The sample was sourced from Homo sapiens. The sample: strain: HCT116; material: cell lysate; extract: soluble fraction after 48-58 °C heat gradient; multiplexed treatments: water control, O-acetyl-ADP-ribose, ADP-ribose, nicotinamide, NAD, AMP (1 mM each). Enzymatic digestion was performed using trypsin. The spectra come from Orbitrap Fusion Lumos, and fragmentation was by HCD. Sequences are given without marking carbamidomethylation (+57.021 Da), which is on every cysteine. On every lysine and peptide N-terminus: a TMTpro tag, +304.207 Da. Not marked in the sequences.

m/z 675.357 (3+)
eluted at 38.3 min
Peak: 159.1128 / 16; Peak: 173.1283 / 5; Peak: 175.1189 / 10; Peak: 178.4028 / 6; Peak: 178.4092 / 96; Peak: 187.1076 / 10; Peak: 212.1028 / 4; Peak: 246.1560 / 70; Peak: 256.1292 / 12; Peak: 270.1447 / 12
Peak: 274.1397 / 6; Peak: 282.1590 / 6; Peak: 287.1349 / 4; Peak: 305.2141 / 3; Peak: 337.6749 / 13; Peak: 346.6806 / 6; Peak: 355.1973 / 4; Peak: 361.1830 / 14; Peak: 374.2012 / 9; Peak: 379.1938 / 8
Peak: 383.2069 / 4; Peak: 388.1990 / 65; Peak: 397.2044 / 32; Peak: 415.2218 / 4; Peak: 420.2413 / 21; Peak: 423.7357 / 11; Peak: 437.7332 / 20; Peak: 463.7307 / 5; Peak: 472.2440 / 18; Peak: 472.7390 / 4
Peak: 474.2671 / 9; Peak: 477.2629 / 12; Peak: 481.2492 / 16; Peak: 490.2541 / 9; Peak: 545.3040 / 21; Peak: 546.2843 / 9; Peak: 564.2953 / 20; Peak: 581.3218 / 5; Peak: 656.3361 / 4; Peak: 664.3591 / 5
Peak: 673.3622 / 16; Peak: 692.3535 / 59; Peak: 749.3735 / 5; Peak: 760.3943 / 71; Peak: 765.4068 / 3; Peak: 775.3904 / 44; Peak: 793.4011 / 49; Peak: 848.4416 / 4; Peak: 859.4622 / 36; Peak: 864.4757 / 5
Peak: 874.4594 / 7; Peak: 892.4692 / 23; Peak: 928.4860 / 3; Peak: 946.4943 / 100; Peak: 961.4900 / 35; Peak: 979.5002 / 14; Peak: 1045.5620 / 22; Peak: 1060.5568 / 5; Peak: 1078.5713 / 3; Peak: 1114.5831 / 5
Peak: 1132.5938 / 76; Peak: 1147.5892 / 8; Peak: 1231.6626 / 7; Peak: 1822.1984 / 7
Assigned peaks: 175.1189 -> y1 +R | 246.1560 -> y2 +A | 361.1830 -> y3 +D | 474.2671 -> y4 +L | 545.3040 -> y5 +A | 673.3622 -> y6 +Q | 760.3943 -> y7 +S | 859.4622 -> y8 +V | 946.4943 -> y9 +S | 1045.5620 -> y10 +V | 1132.5938 -> y11 +S | 1231.6626 -> y12 +V | 420.2413 -> b1 +N[Deamidated] | 477.2629 -> b2 +G | 564.2953 -> b3 +S | 692.3535 -> b4 +Q | 793.4011 -> b5 +T | 892.4692 -> b6 +V | 979.5002 -> b7 +S | 1078.5713 -> b8 +V | 656.3361 -> y6-17 | 928.4860 -> y9-18 | 1114.5831 -> y11-18 | 765.4068 -> y15-18(2+) | 546.2843 -> b3-18 | 775.3904 -> b5-18 | 874.4594 -> b6-18 | 961.4900 -> b7-18 | 1060.5568 -> b8-18 | 1147.5892 -> b9-18 | 664.3591 -> a4 | 864.4757 -> a6 | 159.1128 -> int(VS-28) | 187.1076 -> int(VS) | 256.1292 -> int(SVS-18) | 274.1397 -> int(SVS) | 287.1349 -> int(SQA) | 305.2141 -> tag ion
Putative IDs: {"N[Deamidated]GSQTVSVSVSQALDAR": "firm, 99%"}
Formula: C77[13C]7H143N23[15N]2O32
Cleavages seen: 16 of 16
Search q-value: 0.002
Taxon: Homo sapiens
Neutral mass: 2023.049 Da
Order not shown by the fragments: none